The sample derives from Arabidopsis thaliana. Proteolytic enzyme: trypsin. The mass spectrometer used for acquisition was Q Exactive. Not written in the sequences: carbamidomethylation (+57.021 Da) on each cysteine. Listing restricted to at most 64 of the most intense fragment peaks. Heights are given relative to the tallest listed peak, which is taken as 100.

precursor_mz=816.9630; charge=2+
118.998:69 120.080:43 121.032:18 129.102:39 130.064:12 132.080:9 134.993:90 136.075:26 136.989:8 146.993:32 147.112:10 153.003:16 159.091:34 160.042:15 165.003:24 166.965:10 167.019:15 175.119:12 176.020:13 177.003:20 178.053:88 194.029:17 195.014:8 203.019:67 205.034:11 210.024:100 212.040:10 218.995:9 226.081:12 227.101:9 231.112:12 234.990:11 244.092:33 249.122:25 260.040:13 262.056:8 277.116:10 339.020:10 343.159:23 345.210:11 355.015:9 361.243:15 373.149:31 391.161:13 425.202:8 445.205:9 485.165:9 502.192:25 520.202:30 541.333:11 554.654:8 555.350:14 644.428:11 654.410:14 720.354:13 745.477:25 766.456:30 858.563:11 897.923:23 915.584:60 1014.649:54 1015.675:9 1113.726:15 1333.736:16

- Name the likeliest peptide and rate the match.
  EFNEVVGITGLILTK
Confidence: almost certain, 99%

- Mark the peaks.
  120.080,Imm-F
129.102,y1-H2O
147.112,y1
249.122,a2
277.116,b2
343.159,NEV internal
361.243,y3
373.149,b3-H2O
391.161,b3
502.192,b4-H2O
520.202,b4
644.428,y6
745.477,y7
858.563,y8
915.584,y9
1014.649,y10
1113.726,y11

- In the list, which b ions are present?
  b2, b3 and b4.